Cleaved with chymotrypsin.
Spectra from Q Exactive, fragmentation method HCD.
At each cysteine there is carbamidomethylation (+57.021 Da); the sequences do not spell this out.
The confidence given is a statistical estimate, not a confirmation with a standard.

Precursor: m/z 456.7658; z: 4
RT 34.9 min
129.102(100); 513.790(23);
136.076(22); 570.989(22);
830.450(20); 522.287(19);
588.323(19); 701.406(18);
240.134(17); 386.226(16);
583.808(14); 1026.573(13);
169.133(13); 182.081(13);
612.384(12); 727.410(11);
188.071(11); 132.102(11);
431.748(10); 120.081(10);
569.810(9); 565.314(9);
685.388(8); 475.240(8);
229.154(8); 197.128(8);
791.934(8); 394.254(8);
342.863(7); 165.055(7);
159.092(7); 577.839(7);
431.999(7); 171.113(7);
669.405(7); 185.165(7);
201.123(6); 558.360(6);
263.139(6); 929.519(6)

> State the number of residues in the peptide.
15 amino acid residues.

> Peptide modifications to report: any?
No, none.

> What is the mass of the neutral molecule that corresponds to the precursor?
1823.034 Da, from (m/z − 1.00728) × 4.

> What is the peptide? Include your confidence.
IKEGLEKPVEIIRHY - 0.99

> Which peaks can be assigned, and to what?
imm. Y (136.076); y1 (182.081); y8^3 (342.863); y3 (475.240); y8^2 (513.790); y14^3 (570.989); y9^2 (577.839); y4 (588.323); y5 (701.406); y12^2 (727.410); y13^2 (791.934); y6 (830.450); y7 (929.519); y8 (1026.573)

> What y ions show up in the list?
y1, y3, y4, y5, y6, y7, y8, y9, y12, y13 and y14.